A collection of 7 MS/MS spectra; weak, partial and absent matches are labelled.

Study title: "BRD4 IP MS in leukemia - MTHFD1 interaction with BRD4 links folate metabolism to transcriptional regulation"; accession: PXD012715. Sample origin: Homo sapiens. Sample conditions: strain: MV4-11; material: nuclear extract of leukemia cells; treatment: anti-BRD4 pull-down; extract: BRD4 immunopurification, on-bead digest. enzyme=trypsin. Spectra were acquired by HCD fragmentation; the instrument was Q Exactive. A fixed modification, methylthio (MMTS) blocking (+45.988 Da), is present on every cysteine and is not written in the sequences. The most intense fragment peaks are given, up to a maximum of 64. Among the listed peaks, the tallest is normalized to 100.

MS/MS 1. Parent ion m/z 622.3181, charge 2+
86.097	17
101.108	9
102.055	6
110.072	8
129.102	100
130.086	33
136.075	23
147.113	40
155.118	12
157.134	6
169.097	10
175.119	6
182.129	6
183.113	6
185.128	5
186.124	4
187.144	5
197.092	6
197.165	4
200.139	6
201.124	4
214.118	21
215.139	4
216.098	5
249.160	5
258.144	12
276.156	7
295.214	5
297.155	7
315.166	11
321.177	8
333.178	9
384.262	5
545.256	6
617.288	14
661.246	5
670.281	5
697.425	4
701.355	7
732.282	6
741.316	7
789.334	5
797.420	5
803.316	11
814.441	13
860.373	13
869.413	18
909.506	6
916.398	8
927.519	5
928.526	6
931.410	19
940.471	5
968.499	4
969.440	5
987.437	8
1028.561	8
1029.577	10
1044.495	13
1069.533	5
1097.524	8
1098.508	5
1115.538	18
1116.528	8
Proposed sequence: KALAAGGYDVEK and a sodium ion in place of a proton (+21.982 Da), position not fixed by the fragments
Reliability: 90%
Protein match: Histone H1.5 (H1-5, P16401)
Neutral mass: 1242.622 Da
Marked peaks: 147.113 [y1]; 276.156 [y2]; 789.334 [y7]; 860.373 [y8]; 931.410 [y9]; 1044.495 [y10]; 1115.538 [y11]; 200.139 [b2]; 384.262 [b4]; 869.413 [b9]; 968.499 [b10]; 1097.524 [b11]; 129.102 [y1-H2O]; 130.086 [y1-NH3]; 258.144 [y2-H2O]; 1098.508 [y11-NH3]; 182.129 [b2-H2O]; 183.113 [b2-NH3]; 295.214 [b3-H2O]; 101.108 [a1]; 1069.533 [a11]; 157.134 [int. AL-CO]; 185.128 [int. AL]; 86.097 [Imm-L/I]; 102.055 [Imm-E]; 136.075 [Imm-Y]

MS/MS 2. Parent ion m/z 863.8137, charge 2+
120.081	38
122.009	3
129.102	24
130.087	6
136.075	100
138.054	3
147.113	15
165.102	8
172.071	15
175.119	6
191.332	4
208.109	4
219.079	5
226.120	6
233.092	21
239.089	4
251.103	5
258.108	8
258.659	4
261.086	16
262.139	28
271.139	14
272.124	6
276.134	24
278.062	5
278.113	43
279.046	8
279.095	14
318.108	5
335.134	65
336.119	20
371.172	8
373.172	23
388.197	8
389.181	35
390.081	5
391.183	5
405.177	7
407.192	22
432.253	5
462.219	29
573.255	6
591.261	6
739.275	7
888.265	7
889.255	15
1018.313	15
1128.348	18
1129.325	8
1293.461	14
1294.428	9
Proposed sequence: YNGVFQECCQ(deam)AEDK
Reliability: 98%
Calculated monoisotopic mass: 1725.6143 Da
Protein match: Albumin (ALB, P02769)
Neutral mass: 1725.613 Da
Marked peaks: 147.113 [y1]; 262.139 [y2]; 391.183 [y3]; 462.219 [y4]; 591.261 [y5]; 889.255 [y7]; 278.113 [b2]; 335.134 [b3]; 129.102 [y1-H2O]; 130.087 [y1-NH3]; 373.172 [y3-H2O]; 573.255 [y5-H2O]; 1128.348 [y9-H2O]; 1129.325 [y9-NH3]; 261.086 [b2-NH3]; 318.108 [b3-NH3]; 172.071 [int. NG]; 258.108 [int. QE]; 271.139 [int. NGV]; 276.134 [int. FQ]; 279.046 [int. EC]; 405.177 [int. FQE]; 120.081 [Imm-F]; 136.075 [Imm-Y]

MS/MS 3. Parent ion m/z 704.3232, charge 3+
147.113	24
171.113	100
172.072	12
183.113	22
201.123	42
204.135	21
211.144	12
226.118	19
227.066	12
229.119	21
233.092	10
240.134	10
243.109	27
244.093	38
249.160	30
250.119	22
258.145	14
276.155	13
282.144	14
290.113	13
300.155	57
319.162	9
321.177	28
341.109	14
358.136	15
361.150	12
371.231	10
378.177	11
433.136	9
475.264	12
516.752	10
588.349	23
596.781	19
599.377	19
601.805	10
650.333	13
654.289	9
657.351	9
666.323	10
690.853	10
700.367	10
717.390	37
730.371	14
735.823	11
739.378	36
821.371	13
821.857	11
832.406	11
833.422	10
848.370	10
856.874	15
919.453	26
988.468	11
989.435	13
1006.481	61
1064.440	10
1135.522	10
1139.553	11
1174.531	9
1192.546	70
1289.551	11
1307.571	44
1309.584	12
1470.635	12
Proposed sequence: AVEVAGNYDGESSDELRN(deam)GK
Reliability: 99%
Calculated monoisotopic mass: 2109.9451 Da
Protein match: Serine-protein kinase ATM (ATM, Q13315)
Neutral mass: 2109.948 Da
Marked peaks: 147.113 [y1]; 204.135 [y2]; 319.162 [y3]; 475.264 [y4]; 588.349 [y5]; 717.390 [y6]; 919.453 [y8]; 1006.481 [y9]; 1135.522 [y10]; 1192.546 [y11]; 596.781 [y11 2+]; 1307.571 [y12]; 654.289 [y12 2+]; 1470.635 [y13]; 735.823 [y13 2+]; 856.874 [y16 2+]; 171.113 [b2]; 300.155 [b3]; 700.367 [y6-NH3]; 988.468 [y9-H2O]; 1174.531 [y11-H2O]; 1289.551 [y12-H2O]; 282.144 [b3-H2O]; 172.072 [int. GN]; 201.123 [int. VE-CO]; 229.119 [int. VE]; 243.109 [int. AGN]

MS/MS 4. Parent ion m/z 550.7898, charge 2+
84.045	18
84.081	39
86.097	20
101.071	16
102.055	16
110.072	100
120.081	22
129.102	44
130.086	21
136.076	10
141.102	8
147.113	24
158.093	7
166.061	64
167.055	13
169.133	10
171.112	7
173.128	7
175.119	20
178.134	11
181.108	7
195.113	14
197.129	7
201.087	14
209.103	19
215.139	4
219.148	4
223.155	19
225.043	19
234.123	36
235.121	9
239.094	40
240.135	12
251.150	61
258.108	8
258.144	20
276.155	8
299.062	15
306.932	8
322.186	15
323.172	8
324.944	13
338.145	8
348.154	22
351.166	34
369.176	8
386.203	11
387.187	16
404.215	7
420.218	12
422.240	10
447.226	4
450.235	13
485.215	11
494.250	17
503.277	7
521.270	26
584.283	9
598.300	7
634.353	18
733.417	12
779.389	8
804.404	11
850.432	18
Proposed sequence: IHAEFVQQ(deam)K
Reliability: 98%
Calculated monoisotopic mass: 1099.5662 Da
Protein match: E3 ubiquitin-protein ligase TRIM21 (TRIM21, P19474)
Neutral mass: 1099.565 Da
Marked peaks: 147.113 [y1]; 276.155 [y2]; 404.215 [y3]; 503.277 [y4]; 779.389 [y6]; 850.432 [y7]; 494.250 [y8 2+]; 251.150 [b2]; 322.186 [b3]; 598.300 [b5]; 129.102 [y1-H2O]; 130.086 [y1-NH3]; 258.144 [y2-H2O]; 386.203 [y3-H2O]; 387.187 [y3-NH3]; 223.155 [a2]; 338.145 [int. HAE]; 348.154 [int. AEF]; 447.226 [int. AEFV]; 485.215 [int. HAEF]; 84.045 [Imm-E-H2O]; 84.081 [Imm-K-NH3]; 86.097 [Imm-L/I]; 101.071 [Imm-Q]; 102.055 [Imm-E]; 110.072 [Imm-H]; 120.081 [Imm-F]

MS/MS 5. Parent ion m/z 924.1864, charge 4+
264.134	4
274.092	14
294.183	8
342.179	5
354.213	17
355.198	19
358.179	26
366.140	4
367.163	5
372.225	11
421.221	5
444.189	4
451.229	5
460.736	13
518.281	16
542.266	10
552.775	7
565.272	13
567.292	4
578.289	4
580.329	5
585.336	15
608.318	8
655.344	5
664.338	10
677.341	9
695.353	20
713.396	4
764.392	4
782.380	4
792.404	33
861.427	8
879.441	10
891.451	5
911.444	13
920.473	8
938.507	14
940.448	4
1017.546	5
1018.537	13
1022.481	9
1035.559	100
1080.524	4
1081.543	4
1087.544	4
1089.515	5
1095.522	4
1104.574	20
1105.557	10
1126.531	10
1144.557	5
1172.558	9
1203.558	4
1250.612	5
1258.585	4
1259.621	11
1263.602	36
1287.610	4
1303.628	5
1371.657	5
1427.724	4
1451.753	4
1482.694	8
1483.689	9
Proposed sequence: EAPSPLMIHSPQM(ox)SQFQSLTHQS(ph)PPQQNVQPK
Reliability: 40%
Alternatives: EAPSPLM(ox)IHSPQMSQFQSLTHQS(ph)PPQQNVQPK, probability 25%; EAPSPLMIHSPQM(ox)SQFQS(ph)LTHQSPPQQNVQPK, probability 5%; EAPS(ph)PLMIHSPQM(ox)SQFQSLTHQSPPQQNVQPK, probability 5%
Neutral mass: 3692.716 Da
Marked peaks, taking the likeliest candidate: 372.225 [y3]; 585.336 [y5]; 713.396 [y6]; 938.507 [y8]; 1035.559 [y9]; 518.281 [y9 2+]; 1022.481 [y17 2+]; 1203.558 [y20 2+]; 354.213 [y3-H2O]; 355.198 [y3-NH3]; 1018.537 [y9-NH3]; 1104.574 [y10-H3PO4]; 940.448 [y16-NH3 2+]; 1258.585 [y21-H2O 2+]; 367.163 [b4-H2O]; 342.179 [int. QNV]; 451.229 [int. PPQQ]; 565.272 [int. PPQQN]; 567.292 [int. PQQNV]; 664.338 [int. PPQQNV]

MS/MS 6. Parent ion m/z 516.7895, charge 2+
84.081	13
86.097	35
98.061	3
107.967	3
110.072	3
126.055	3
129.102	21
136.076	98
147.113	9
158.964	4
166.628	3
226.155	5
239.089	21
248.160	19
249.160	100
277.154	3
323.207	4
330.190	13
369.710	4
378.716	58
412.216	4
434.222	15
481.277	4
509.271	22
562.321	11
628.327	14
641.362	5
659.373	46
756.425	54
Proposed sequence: YIPPKGETK
Reliability: 99%
Calculated monoisotopic mass: 1031.5651 Da
Neutral mass: 1031.564 Da
Specificity: one end was not made by the enzyme
Marked peaks: 147.113 [y1]; 248.160 [y2]; 434.222 [y4]; 562.321 [y5]; 659.373 [y6]; 330.190 [y6 2+]; 756.425 [y7]; 378.716 [y7 2+]; 277.154 [b2]; 129.102 [y1-H2O]; 641.362 [y6-H2O]; 369.710 [y7-H2O 2+]; 249.160 [a2]; 226.155 [int. PK]; 323.207 [int. PPK]; 412.216 [int. PKGE]; 509.271 [int. PPKGE]; 84.081 [Imm-K-NH3]; 86.097 [Imm-L/I]; 136.076 [Imm-Y]

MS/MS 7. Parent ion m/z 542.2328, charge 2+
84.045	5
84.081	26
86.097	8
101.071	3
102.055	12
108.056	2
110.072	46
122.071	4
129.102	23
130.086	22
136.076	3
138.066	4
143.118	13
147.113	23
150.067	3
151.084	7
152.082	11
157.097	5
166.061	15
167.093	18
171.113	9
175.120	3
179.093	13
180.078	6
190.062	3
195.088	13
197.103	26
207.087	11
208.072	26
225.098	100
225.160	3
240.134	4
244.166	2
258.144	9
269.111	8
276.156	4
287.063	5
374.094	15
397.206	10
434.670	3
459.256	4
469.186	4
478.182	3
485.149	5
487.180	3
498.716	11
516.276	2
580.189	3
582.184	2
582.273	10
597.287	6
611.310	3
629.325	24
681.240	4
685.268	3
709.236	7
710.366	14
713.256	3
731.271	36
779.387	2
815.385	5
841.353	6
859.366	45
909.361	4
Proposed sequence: no confident match
Neutral mass: 1082.451 Da